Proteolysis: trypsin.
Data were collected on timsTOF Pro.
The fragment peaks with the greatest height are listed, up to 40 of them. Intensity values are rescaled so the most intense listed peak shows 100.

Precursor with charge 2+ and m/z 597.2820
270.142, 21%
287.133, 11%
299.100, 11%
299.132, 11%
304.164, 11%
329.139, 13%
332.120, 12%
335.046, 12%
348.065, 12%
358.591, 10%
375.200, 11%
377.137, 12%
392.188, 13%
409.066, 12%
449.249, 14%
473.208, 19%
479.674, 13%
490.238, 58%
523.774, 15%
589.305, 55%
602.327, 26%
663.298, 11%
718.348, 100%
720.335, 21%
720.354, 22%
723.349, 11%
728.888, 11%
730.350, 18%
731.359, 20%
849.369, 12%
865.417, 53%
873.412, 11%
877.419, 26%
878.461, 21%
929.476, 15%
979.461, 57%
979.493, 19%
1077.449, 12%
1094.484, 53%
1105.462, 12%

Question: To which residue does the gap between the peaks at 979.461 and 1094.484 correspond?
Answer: The gap amounts to 115.023; the matching residue is aspartate (D) at residue mass 115.027.

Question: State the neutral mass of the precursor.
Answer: Evaluating 2 × (m/z − 1.00728) gives 1192.549 Da.

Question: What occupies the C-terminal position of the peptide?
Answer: R, that is, arginine.

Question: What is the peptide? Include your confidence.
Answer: VDNFEVWER
Estimated confidence: confident
Could also be: -

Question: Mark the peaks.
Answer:
287.133  y2-17
304.164  y2
473.208  y3-17
490.238  y3
589.305  y4
718.348  y5
865.417  y6
979.461  y7
1077.449  y8-17
1094.484  y8

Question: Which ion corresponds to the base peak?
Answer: The signal at m/z 718.348 corresponds to y5, namely the last 5 residues (EVWER), charge 1+.

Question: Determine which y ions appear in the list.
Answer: y2, y3, y4, y5, y6, y7 and y8.

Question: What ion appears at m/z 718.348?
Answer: Peak at m/z 718.348, assigned y5: the last 5 residues (EVWER), charge 1+.

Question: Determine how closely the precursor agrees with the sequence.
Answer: -1.5 ppm, based on a calculated m/z of 597.2829.